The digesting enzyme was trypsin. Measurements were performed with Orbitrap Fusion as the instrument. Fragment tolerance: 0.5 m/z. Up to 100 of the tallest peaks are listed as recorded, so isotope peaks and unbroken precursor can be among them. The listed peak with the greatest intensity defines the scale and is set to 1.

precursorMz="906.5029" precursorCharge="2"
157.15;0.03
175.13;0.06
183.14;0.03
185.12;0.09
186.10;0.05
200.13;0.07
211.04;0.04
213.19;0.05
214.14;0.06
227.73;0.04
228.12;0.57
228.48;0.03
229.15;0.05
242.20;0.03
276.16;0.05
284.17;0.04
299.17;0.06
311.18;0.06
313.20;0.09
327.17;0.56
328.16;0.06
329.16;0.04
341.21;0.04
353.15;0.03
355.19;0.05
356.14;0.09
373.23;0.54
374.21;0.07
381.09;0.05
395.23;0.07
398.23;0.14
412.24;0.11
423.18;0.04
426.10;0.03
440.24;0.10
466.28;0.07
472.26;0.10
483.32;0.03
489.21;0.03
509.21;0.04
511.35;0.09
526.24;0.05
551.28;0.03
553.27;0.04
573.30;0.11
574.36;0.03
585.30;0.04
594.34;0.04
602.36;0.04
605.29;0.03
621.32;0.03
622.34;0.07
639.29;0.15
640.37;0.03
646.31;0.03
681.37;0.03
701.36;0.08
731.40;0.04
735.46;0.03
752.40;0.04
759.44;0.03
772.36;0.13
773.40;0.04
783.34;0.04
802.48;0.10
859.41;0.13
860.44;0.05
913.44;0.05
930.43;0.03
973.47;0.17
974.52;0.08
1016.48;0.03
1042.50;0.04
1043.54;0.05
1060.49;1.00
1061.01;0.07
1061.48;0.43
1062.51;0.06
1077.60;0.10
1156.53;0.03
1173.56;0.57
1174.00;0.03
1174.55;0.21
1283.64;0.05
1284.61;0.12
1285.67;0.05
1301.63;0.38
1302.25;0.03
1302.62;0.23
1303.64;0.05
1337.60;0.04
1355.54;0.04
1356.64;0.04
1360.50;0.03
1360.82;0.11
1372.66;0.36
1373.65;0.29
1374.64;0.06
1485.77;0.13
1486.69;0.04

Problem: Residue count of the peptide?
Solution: Length: 17 residues.

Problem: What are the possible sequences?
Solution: LNVLAQISNSAQTVPTR
ID confidence: high, 99%
Runners-up: none close

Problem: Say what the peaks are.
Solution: 157.15 y1-H2O, 175.13 y1, 200.13 a2, 211.04 b2-NH3, 228.12 b2, 276.16 y2, 299.17 a3, 327.17 b3, 355.19 y3-H2O, 356.14 y3-NH3, 373.23 y3, 374.21 y3 isotope, 412.24 a4, 423.18 b4-NH3, 440.24 b4, 472.26 y4, 483.32 a5, 511.35 b5, 573.30 y5, 574.36 y5 isotope, 621.32 b6-H2O, 622.34 b6-NH3, 639.29 b6, 640.37 b6 isotope, 701.36 y6, 735.46 b7-NH3, 752.40 b7, 772.36 y7, 773.40 y7 isotope, 859.41 y8, 860.44 y8 isotope, 973.47 y9, 974.52 y9 isotope, 1042.50 y10-H2O, 1043.54 y10-NH3, 1060.49 y10, 1156.53 y11-NH3, 1173.56 y11, 1283.64 y12-H2O, 1284.61 y12-NH3, 1285.67 y12-NH3 isotope, 1301.63 y12, 1372.66 y13, 1373.65 y13 isotope, 1485.77 y14, 1486.69 y14 isotope

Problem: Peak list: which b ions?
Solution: b2, b3, b4, b5, b6 and b7.

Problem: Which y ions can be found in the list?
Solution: y1, y2, y3, y4, y5, y6, y7, y8, y9, y10, y11, y12, y13 and y14.

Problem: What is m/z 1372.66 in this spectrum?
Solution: At m/z 1372.66 the ion is y13, which denotes the last 13 residues (AQISNSAQTVPTR), charge 1+.